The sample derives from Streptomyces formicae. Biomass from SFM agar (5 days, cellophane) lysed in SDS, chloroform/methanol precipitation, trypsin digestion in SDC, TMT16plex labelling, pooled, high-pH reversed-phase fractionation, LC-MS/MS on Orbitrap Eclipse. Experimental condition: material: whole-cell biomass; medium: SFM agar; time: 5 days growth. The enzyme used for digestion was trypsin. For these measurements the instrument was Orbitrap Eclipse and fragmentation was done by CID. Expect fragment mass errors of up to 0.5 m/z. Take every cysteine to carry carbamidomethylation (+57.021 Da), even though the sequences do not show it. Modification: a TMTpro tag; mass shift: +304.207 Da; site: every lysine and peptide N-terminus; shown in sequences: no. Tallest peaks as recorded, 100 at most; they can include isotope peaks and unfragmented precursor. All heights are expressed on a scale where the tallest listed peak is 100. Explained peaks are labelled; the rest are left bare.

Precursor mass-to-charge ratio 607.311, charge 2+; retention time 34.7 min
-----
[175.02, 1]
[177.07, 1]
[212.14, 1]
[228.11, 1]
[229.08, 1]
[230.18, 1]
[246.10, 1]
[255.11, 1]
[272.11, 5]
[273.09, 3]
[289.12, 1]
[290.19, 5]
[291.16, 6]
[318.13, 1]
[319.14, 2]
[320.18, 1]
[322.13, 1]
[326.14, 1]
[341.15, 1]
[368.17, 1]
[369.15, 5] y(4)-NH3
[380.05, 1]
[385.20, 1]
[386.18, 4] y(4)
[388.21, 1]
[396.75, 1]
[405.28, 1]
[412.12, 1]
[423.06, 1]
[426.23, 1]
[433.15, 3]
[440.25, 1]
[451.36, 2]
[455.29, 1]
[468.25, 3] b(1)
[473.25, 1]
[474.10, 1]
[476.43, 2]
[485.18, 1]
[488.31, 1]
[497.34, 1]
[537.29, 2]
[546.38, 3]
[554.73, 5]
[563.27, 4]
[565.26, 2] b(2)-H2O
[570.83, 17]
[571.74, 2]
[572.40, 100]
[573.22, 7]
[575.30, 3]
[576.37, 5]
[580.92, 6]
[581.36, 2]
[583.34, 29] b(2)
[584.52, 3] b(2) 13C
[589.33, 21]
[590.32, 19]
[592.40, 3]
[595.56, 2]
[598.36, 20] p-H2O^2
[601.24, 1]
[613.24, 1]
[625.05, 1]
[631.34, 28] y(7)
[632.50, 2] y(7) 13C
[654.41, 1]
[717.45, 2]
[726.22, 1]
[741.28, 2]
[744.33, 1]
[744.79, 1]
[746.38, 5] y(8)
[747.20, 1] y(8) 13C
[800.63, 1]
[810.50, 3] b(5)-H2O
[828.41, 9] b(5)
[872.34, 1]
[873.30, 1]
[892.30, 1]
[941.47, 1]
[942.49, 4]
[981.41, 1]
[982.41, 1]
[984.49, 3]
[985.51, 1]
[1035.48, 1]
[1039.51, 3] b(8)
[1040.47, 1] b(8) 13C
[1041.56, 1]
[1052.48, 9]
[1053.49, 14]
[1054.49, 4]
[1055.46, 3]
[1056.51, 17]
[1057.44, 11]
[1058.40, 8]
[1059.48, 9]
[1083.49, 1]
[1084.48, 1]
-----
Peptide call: YDASSPGGR, 0.99
Mods: only the fixed ones
Calculated mass: 1212.6060 Da
Observed mass: 1212.607 Da